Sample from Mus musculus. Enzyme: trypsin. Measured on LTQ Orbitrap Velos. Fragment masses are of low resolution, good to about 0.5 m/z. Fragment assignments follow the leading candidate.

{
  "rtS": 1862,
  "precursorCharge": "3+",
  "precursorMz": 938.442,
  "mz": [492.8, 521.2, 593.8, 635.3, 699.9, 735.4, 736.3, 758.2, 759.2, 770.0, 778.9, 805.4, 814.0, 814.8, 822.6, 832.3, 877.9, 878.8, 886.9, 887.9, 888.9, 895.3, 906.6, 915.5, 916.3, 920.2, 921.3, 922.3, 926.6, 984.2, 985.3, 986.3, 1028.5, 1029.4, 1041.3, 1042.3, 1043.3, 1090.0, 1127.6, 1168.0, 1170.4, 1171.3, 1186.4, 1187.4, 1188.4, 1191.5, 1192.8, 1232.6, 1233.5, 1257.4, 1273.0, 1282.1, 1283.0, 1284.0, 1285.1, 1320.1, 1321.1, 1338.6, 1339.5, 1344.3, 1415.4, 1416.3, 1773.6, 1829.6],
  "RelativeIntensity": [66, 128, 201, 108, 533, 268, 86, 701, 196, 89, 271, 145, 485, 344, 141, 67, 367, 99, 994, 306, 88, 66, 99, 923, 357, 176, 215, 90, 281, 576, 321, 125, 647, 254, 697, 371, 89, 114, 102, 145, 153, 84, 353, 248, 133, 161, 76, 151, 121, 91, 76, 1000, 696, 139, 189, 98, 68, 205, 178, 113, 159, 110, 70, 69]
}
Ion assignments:
ion	m/z
y9++	492.8
y10++	521.2
b10++	593.8
b5	635.3
b12++	699.9
b13++	735.4
y7	758.2
y7 isotope	759.2
b14-H2O++ or b14-NH3++	770.0
b14++ or y22+++	778.9
y16-H2O++	805.4
b15++	822.6
b16-H2O++	877.9
b16++	886.9
b7	895.3
b17++	915.5
y9	984.2
y9 isotope	985.3
b19++	1028.5
y10	1041.3
y10 isotope	1042.3
y21++	1090.0
b21++	1127.6
y22++	1168.0
y11	1170.4
y11 isotope	1171.3
b10	1186.4
b10 isotope	1187.4
b22++	1191.5
y23++	1232.6
y12	1257.4
y24-H2O++	1273.0
y24++	1282.1
b24++	1285.1
b25++	1320.1
y25++	1338.6
y13	1344.3
y14	1415.4
y14 isotope	1416.3
b17	1829.6
Best candidate: HIVERPYSGFPDASSEGPEPTQGEAR (prob. 0.99)
Modified residues: none; Formula: C121H181N35O43; Calculated mass: 2812.3052 Da; Matched intensity: 71%; Cleavages seen: 18 of 25; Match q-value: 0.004; Protein match: Caveolae-associated protein 1 (Cavin1, O54724); Position in protein: 7-32; Protein's organism: Mus musculus; Neutral mass: 2812.304 Da; Peptide ends: one end was not made by the enzyme; Residues whose order the peaks leave open: P6-Y7, S8-F10, P11-D12, P18-E19, P20-T21, G23-E24